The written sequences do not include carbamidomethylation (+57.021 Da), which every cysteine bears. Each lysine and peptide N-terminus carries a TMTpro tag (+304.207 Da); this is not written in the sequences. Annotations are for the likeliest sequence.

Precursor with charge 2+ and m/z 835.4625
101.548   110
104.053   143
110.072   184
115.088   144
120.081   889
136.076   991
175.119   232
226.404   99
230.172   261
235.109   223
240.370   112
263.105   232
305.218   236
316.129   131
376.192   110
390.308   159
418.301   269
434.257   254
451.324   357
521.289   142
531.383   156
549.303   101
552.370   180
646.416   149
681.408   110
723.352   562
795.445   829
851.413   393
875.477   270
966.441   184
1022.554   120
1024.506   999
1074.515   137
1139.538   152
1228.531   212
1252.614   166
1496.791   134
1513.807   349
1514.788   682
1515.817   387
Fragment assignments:
m/z 120.081: imm(F)
m/z 175.119: y_1
m/z 305.218: intact tag
m/z 390.308: a_1
m/z 418.301: b_1
m/z 531.383: b_2
m/z 549.303: y_5
m/z 646.416: b_3
m/z 795.445: y_7
m/z 875.477: b_6
m/z 1022.554: b_7
m/z 1024.506: y_10
m/z 1139.538: y_11
m/z 1252.614: y_12
Best match: LLDGGDFVSLSSR
P(correct): 0.99
Chemical formula: C67[13C]7H121N17[15N]2O24 | Theoretical neutral mass: 1668.9007 Da | From protein: Early estrogen-induced gene 1 protein (Eeig1, Q78T81) | Protein positions: 37-49 | Precursor neutral mass: 1668.910 Da

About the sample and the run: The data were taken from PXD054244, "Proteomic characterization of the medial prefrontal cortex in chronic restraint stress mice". Source organism: Mus musculus. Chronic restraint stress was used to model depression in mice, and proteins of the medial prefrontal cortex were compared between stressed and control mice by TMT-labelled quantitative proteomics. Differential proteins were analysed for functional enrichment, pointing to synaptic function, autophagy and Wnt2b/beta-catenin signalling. Sample conditions: material: medial prefrontal cortex. Proteins were subjected to digestion with trypsin. The instrument used was Orbitrap Fusion Lumos.